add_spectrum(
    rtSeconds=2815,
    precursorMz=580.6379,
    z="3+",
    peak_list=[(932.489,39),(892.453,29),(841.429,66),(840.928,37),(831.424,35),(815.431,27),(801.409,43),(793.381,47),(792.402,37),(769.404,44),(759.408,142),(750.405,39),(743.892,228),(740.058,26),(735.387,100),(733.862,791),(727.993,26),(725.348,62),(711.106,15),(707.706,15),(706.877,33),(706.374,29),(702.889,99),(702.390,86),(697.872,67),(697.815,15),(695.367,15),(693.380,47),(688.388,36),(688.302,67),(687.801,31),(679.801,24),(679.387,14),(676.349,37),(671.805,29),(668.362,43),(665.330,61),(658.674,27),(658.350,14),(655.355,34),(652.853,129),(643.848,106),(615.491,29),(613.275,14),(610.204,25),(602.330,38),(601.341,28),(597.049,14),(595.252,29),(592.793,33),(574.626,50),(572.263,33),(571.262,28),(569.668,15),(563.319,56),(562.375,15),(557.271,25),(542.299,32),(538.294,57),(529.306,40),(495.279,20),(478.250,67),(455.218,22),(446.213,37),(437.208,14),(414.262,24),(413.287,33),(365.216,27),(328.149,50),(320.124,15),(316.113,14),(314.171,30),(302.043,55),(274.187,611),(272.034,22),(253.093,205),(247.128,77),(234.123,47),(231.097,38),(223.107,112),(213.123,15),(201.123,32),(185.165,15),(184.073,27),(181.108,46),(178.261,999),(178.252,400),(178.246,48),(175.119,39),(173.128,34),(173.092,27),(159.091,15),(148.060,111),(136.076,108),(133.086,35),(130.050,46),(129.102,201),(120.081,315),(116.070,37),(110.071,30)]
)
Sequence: RPRGFAYVQFEDVR (99%)
Modifications: none | Monoisotopic mass: 1738.8903 Da | Error: +0.9 ppm | Backbone bonds with an ion: 7 of 13 | Measured neutral mass: 1738.892 Da | Residues the ladder does not order: P2-Y7, F10-E11
Peak labels:
120.081 → imm(F)
136.076 → imm(Y)
175.119 → y1
274.187 → y2
538.294 → b9(2+)
665.330 → y5
668.362 → b6-17
676.349 → b11(2+)
725.348 → b12-17(2+)
733.862 → b12(2+)
792.402 → y13(2+)
793.381 → y6
831.424 → b7-17
892.453 → y7

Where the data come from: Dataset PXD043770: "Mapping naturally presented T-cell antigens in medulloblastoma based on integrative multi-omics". Taxonomy: Homo sapiens. No protease digestion was performed before the peptides were measured. Acquisition: HCD on Orbitrap Fusion Lumos.